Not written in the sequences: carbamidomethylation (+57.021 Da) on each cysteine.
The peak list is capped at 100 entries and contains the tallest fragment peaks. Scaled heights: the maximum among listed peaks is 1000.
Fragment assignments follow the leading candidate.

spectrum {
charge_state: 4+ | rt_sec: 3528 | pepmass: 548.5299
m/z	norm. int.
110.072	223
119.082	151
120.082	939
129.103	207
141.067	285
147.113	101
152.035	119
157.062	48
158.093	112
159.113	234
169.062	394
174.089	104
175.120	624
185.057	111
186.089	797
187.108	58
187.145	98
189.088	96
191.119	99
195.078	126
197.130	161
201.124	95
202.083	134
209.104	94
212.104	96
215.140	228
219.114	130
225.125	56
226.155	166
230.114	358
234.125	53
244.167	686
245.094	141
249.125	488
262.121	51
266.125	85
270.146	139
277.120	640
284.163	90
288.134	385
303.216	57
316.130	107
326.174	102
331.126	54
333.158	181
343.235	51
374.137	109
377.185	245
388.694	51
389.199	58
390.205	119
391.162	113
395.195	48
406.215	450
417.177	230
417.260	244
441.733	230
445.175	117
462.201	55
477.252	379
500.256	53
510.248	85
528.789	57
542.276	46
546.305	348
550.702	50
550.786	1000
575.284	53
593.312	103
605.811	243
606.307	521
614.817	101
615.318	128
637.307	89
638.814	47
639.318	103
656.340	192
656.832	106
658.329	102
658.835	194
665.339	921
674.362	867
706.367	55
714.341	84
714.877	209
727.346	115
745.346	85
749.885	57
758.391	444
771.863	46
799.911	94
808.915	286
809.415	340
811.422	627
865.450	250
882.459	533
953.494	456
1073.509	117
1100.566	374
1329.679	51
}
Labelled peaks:
- y1, 175.120
- y2, 303.216
- y3, 417.260
- y4, 546.305
- y5, 674.362
- y6, 811.422
- y6++, 406.215
- y7, 882.459
- y7++, 441.733
- y8, 953.494
- y8++, 477.252
- y9, 1100.566
- y9++, 550.786
- y10++, 614.817
- y11, 1329.679
- y11++, 665.339
- y12++, 714.877
- y13++, 758.391
- y14++, 808.915
- y15++, 865.450
- b2, 186.089
- b3, 333.158
- b4, 462.201
- b5, 575.284
- y9-NH3++, 542.276
- y10-H2O++, 605.811
- y10-NH3++, 606.307
- y11-NH3++, 656.832
- y12-NH3++, 706.367
- y14-H2O++, 799.911
- b2-NH3, 169.062
- b3-NH3, 316.130
- b4-NH3, 445.175
- b6-H2O, 658.329
- a2, 158.093
- internal SV-CO, 159.113
- internal SV, 187.108
- internal LT-CO, 187.145
- internal TS, 189.088
- internal FA-CO, 191.119
- internal LT-H2O, 197.130
- internal VT, 201.124
- internal AH, 209.104
- internal TQ-H2O, 212.104
- internal LT, 215.140
- internal FA, 219.114
- internal TQ, 230.114
- internal NF-CO, 234.125
- internal FE-CO, 249.125
- internal NF, 262.121
- internal HQ, 266.125
- internal FE, 277.120
- internal TQF, 377.185
- internal FEL, 390.205
- internal NFE, 391.162
- imm H, 110.072
- imm F, 120.082
- y10++ isotope, 615.318
- y14++ isotope, 809.415
Putative IDs:
* ANFELTSVTQFAAHQENKR, secure
Modified residues: none; Molecular formula: C95H147N29O31; Monoisotopic mass: 2190.0818 Da; Share of listed intensity explained: 76%; Bonds covered: 17 of 18; Protein match: DCC-interacting protein 13-beta (APPL2, Q8NEU8); Protein positions: 556-574; Species: Homo sapiens

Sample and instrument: The sample was taken from Homo sapiens. The digesting enzyme was trypsin. Fragmentation mode: HCD.